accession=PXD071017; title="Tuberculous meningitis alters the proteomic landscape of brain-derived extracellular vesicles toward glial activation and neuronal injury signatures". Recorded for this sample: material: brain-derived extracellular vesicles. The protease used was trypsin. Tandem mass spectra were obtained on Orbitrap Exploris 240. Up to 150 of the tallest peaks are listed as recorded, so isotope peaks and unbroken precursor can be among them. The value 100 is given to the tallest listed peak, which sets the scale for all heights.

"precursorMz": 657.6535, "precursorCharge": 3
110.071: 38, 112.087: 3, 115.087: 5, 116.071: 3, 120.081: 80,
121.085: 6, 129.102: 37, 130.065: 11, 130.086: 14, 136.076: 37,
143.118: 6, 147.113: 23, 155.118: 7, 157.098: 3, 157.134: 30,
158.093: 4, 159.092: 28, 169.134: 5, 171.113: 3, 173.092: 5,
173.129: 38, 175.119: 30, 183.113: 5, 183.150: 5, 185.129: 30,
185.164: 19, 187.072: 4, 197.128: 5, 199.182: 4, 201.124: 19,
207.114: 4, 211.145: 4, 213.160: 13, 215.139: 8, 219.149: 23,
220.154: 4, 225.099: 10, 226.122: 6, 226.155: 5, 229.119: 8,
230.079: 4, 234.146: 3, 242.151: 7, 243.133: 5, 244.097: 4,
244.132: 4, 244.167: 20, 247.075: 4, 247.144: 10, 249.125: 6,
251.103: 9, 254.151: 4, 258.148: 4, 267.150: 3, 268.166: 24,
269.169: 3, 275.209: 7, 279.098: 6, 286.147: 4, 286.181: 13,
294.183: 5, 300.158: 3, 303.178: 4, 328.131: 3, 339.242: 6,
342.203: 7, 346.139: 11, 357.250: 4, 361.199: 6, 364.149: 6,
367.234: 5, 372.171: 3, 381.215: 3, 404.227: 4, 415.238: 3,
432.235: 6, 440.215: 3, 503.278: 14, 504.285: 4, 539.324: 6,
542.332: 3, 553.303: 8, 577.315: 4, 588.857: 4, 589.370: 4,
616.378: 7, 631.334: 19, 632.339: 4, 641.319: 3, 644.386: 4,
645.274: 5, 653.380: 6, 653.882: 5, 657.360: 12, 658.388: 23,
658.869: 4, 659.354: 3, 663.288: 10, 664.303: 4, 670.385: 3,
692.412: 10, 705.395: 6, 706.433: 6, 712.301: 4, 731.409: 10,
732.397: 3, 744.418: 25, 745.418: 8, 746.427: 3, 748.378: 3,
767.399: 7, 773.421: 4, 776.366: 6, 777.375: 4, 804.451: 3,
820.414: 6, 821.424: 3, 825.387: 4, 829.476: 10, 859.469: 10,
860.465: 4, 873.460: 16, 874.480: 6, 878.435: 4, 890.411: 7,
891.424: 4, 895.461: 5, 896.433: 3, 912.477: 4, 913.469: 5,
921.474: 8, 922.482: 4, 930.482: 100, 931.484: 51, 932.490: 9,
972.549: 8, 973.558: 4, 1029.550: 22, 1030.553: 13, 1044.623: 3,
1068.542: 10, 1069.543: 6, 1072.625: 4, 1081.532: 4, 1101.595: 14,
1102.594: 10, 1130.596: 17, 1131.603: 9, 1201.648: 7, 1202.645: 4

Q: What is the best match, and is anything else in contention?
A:
1. HSFFSGINWQDVYDKK, probability 0.99

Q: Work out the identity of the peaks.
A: 110.071 immonium H | 120.081 immonium F | 121.085 immonium F M+1 | 129.102 y1-H2O | 130.086 y1-NH3 | 136.076 immonium Y | 147.113 y1 | 159.092 immonium W | 225.099 b2 | 275.209 y2 | 372.171 b3 | 553.303 y4 | 645.274 b6-H2O | 663.288 b6 | 748.378 a7 | 767.399 y6 | 776.366 b7 | 777.375 b7 M+1 | 878.435 y7-NH3 | 890.411 b8 | 895.461 y7 | 1081.532 y8
Probably co-isolated: LATVGELQAAWR, charge 2, m/z 657.86; its peaks: 175.119 y1 | 185.129 b2 | 361.199 y2 | 432.235 y3 | 503.278 y4 | 631.334 y5 | 744.418 y6 | 873.460 y7 | 930.482 y8 | 1029.550 y9 | 1130.596 y10